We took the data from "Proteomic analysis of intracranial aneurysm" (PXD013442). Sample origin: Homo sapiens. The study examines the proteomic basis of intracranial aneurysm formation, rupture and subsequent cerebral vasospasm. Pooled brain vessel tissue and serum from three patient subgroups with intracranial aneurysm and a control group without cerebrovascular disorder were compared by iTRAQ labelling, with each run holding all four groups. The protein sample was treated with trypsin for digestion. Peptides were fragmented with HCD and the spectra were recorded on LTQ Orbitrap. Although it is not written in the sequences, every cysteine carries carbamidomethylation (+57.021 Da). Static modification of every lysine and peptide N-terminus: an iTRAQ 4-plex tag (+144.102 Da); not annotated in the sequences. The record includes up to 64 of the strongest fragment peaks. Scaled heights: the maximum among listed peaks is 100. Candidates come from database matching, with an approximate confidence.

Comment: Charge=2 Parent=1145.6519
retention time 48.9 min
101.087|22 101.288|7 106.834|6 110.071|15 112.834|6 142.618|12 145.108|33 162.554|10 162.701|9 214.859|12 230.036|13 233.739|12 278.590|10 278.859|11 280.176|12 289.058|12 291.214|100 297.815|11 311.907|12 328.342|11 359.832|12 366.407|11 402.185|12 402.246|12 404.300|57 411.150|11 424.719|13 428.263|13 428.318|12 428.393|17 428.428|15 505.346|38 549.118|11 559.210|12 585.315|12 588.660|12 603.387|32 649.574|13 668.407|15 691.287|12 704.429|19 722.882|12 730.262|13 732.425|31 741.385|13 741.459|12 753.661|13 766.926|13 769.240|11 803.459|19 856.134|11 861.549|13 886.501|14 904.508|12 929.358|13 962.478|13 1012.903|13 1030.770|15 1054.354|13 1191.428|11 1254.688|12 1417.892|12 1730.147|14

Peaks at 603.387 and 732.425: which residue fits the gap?
The observed gap, 129.038, agrees with the residue mass of glutamate (E), 129.043.

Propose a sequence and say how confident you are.
WKEATIPGHLNSYTIK [almost certain, 99%]

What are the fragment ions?
y1 at 291.21 | y2 at 404.30 | y3 at 505.35 | cleaved tag at 145.11 | b2 at 603.39 | b3 at 732.43 | b4 at 803.46 | a3 at 704.43 | immonium H at 110.07 | y4 at 668.41 | b5-H2O at 886.50 | b5 at 904.51

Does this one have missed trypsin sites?
1, C-terminal to K2.